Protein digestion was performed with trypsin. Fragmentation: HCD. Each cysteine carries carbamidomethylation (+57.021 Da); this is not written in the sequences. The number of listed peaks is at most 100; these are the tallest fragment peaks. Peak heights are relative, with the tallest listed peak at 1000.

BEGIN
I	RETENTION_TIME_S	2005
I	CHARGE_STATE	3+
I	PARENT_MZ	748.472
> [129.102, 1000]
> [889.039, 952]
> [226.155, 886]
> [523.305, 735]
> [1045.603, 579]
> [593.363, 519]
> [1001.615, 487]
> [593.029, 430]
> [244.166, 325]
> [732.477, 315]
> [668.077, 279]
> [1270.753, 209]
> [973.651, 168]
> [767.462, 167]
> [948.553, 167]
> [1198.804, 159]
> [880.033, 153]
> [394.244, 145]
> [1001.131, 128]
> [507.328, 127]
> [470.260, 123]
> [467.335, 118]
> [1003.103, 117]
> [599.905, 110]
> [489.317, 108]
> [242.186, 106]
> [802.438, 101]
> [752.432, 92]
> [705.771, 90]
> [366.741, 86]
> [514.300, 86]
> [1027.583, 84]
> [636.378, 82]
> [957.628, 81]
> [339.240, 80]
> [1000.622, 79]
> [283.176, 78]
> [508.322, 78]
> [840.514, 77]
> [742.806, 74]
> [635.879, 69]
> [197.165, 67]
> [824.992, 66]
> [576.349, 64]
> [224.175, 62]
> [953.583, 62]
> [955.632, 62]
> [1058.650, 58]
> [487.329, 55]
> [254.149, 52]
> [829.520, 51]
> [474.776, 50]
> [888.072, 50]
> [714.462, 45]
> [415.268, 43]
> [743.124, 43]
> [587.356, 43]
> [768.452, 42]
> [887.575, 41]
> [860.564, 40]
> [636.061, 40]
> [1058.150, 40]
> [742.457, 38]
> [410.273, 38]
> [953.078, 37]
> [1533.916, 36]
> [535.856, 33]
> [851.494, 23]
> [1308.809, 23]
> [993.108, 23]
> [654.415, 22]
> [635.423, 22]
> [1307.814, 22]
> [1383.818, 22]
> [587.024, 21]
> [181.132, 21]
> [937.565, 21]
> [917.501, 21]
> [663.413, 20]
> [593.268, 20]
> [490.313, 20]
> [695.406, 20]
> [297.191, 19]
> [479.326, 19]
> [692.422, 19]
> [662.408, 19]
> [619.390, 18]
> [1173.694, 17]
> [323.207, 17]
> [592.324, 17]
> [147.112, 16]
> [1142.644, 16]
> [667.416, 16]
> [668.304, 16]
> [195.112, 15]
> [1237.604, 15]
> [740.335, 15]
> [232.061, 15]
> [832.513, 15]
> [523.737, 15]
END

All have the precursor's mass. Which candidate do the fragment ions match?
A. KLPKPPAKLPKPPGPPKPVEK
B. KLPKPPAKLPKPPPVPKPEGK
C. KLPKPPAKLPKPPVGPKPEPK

Choice C (KLPKPPAKLPKPPVGPKPEPK). Looking at matched b and y ions, we get 28 for A, 28 for B and 34 for C.

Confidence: confident
Peak annotations:
* 147.112 = y1 +K
* 244.166 = y2 +P
* 470.260 = y4 +PE
* 695.406 = y6 +PK
* 752.432 = y7 +G
* 851.494 = y8 +V
* 948.553 = y9 +P
* 474.776 = y9++
* 1045.603 = y10 +P
* 523.305 = y10++
* 1173.694 = y11 +K
* 587.356 = y11++
* 1270.753 = y12 +P
* 635.879 = y12++
* 1383.818 = y13 +L
* 692.422 = y13++
* 840.514 = y16++ +PAK
* 889.039 = y17++ +P
* 953.078 = y18++ +K
* 1001.615 = y19++ +P
* 668.077 = y19+++
* 1058.150 = y20++ +L
* 705.771 = y20+++
* 242.186 = b2 +KL
* 339.240 = b3 +P
* 467.335 = b4 +K
* 732.477 = b7 +PPA
* 366.741 = b7++
* 860.564 = b8 +K
* 973.651 = b9 +L
* 487.329 = b9++
* 535.856 = b10++ +P
* 1198.804 = b11 +K
* 599.905 = b11++
* 887.575 = b17++
* 1000.622 = b19++ +PE
* 129.102 = y1-H2O
* 226.155 = y2-H2O
* 1027.583 = y10-H2O
* 514.300 = y10-H2O++
* 880.033 = y17-H2O++
* 993.108 = y19-NH3++
* 224.175 = b2-H2O
* 714.462 = b7-H2O
* 955.632 = b9-H2O
* 742.457 = prec-H2O+++
* 742.806 = prec-NH3+++
* 195.112 = int PP
* 254.149 = int PVG
* 283.176 = int GPK
* 297.191 = int PAK
* 323.207 = int PKP
* 394.244 = int KPPA
* 410.273 = int PAKL
* 507.328 = int PPAKL
* 576.349 = int PKPPVG
* 619.390 = int PKPPAK
* 635.423 = int PAKLPK
* 636.378 = y12++ isotope
* 888.072 = b17++ isotope
* 953.583 = y18++ isotope
* 1001.131 = b19++ isotope
* 1058.650 = y20++ isotope